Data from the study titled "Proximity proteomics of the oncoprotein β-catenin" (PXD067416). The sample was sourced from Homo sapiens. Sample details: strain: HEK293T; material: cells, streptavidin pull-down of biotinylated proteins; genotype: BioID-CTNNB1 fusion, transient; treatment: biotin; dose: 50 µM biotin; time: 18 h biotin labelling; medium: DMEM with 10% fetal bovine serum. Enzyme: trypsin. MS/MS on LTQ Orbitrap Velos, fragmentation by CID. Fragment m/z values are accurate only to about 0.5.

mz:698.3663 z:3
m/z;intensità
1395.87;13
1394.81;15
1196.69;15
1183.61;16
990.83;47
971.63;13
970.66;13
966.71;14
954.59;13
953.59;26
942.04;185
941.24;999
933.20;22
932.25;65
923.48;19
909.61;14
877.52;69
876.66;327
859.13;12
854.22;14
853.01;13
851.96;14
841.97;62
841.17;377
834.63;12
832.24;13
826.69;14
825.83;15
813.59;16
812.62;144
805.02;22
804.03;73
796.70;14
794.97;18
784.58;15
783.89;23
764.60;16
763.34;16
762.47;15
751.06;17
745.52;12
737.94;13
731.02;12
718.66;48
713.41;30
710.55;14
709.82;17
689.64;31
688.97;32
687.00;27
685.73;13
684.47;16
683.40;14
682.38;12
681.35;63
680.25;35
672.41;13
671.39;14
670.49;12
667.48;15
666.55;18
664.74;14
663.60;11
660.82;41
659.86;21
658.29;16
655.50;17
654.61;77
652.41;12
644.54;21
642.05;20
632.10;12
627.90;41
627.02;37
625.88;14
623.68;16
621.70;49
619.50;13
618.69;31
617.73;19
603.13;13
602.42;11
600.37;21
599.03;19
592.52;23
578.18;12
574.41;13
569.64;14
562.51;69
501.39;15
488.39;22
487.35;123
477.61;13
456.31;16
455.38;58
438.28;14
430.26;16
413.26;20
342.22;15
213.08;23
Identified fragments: {"487.35": "y4", "953.59": "y8", "618.69": "y11 2+", "654.61": "y12 2+", "718.66": "y13 2+", "783.89": "y14 2+", "812.62": "y15 2+", "841.17": "y16 2+", "876.66": "y17 2+", "941.24": "y18 2+", "627.90": "y18 3+", "990.83": "y19 2+", "660.82": "y19 3+", "213.08": "b2", "687.00": "b14-H2O 2+", "488.39": "y4 isotope", "954.59": "y8 isotope"}
Peptide matches:
1) IVEAGGMQALGLHLTDPSQR [near certain, 99%]
Mods: none
Chemical formula: C89H149N27O29S
Calculated monoisotopic mass: 2092.0735 Da
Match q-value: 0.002
Source protein: Catenin beta-1 (CTNNB1, P35222)
Neutral mass: 2092.077 Da